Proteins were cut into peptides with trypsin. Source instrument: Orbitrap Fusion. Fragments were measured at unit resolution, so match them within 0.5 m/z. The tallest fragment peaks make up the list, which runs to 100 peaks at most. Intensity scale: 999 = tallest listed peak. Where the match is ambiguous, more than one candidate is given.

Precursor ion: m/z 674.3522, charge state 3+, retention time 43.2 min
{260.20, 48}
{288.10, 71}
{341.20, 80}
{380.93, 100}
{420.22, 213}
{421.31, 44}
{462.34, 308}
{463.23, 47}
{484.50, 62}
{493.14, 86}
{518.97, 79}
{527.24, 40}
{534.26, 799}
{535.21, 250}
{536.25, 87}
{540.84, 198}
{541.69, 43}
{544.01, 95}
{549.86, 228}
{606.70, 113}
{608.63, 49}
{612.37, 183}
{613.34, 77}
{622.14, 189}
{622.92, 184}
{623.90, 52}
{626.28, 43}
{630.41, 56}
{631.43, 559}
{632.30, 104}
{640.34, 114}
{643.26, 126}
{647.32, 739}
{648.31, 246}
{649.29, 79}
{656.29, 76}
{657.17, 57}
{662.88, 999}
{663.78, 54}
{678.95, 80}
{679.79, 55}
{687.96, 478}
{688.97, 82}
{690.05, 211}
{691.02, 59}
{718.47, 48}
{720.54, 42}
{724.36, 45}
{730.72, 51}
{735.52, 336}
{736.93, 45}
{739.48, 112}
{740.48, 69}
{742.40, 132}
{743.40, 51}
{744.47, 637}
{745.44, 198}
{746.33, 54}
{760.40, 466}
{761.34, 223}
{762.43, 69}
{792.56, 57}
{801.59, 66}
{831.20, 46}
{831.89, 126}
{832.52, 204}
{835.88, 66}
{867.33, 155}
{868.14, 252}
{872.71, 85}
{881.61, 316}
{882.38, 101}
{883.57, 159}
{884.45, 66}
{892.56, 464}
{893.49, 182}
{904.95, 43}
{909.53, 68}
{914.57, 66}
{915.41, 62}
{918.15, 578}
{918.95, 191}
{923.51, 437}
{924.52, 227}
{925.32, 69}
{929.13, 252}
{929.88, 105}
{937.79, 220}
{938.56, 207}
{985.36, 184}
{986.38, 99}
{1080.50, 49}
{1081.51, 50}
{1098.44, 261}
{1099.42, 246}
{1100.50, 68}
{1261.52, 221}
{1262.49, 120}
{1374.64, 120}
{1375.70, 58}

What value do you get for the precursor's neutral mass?
Neutral mass: 2020.035 Da; formula: (m/z − 1.00728) × 3.

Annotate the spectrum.
260.20 -> y(2), 288.10 -> b(3), 341.20 -> b(4)-H2O, 380.93 -> y(6)++, 420.22 -> y(3), 421.31 -> y(3) M+1, 462.34 -> y(7)++, 493.14 -> b(11)++, 518.97 -> y(8)++, 527.24 -> b(6)-NH3, 534.26 -> y(4), 535.21 -> y(4) M+1, 540.84 -> b(12)-H2O++, 549.86 -> b(12)++, 626.28 -> b(7)-NH3, 631.43 -> b(13)++, 640.34 -> y(11)++, 643.26 -> b(7), 647.32 -> y(5), 648.31 -> y(5) M+1, 678.95 -> b(14)-H2O++, 687.96 -> b(14)++, 690.05 -> y(12)++, 724.36 -> b(8)-H2O, 735.52 -> b(15)-H2O++, 739.48 -> y(13)++, 742.40 -> b(8) or y(6)-H2O, 744.47 -> b(15)++, 760.40 -> y(6), 761.34 -> y(6) M+1, 831.89 -> y(15)++, 867.33 -> y(16)++, 881.61 -> b(17)++, 918.15 -> y(17)++, 923.51 -> y(7), 924.52 -> y(7) M+1, 929.13 -> b(18)-H2O++, 937.79 -> b(18)++, 985.36 -> b(11), 986.38 -> b(11) M+1, 1080.50 -> b(12)-H2O, 1081.51 -> b(12)-NH3, 1098.44 -> b(12), 1261.52 -> b(13), 1262.49 -> b(13) M+1, 1374.64 -> b(14), 1375.70 -> b(14) M+1

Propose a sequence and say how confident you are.
DATANAVVGDALYIINC(cam)IK
Match confidence: near certain
Other contenders: nothing close

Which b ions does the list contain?
b3, b7, b11, b12, b13, b14, b15, b17 and b18.

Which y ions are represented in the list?
y2, y3, y4, y5, y6, y7, y8, y11, y12, y13, y15, y16 and y17.

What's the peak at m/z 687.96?
m/z 687.96 represents b(14)++, namely the first 14 residues (DATANAVVGDALYI), charge 2+.